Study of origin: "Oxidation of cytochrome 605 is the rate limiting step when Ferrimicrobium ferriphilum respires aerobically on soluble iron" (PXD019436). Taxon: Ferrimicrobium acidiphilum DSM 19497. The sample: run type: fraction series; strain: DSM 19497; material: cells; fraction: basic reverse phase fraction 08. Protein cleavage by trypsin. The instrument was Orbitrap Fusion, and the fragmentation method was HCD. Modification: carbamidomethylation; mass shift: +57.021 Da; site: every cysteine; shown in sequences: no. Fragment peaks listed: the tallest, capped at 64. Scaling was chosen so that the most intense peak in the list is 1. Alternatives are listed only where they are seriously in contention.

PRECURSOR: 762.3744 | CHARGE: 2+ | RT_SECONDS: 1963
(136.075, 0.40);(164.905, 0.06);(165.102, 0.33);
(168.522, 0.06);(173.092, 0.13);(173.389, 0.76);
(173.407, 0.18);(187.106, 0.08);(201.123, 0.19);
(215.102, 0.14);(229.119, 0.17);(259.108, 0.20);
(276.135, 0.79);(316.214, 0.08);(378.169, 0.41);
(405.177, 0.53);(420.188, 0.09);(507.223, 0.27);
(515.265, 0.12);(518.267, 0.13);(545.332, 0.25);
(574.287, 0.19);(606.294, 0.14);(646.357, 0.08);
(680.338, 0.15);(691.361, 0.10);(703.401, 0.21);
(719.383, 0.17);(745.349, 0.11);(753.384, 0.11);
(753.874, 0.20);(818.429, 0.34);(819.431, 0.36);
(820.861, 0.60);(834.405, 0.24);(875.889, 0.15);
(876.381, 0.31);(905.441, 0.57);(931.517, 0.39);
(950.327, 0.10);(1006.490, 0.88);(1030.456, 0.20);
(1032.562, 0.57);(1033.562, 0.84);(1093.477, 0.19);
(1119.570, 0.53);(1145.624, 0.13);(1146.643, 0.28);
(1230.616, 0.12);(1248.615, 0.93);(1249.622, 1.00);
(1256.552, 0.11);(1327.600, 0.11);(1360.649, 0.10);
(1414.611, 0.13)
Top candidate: FQELTADLVQ[Deamidated]ACK, 0.95
Mods: deamidation on Q10
Elemental formula: C66H106N16O23S
Share of listed intensity explained: 41%
Cleavages seen: 8 of 12
Protein: Chaperone protein DnaK (dnaK, A0A0D8FY77)
Stretches of unproven order: F1-Q2, Q10-K13
Ions assigned: {"y11 isotope": 1249.622, "y11": 1248.615, "y9": 1006.490, "b2": 276.135, "y8": 905.441, "b3": 405.177, "y10": 1119.570, "y4": 507.223, "y7": 834.405, "b2-NH3": 259.108, "y6": 719.383, "y5": 606.294, "b4": 518.267, "y11-H2O": 1230.616}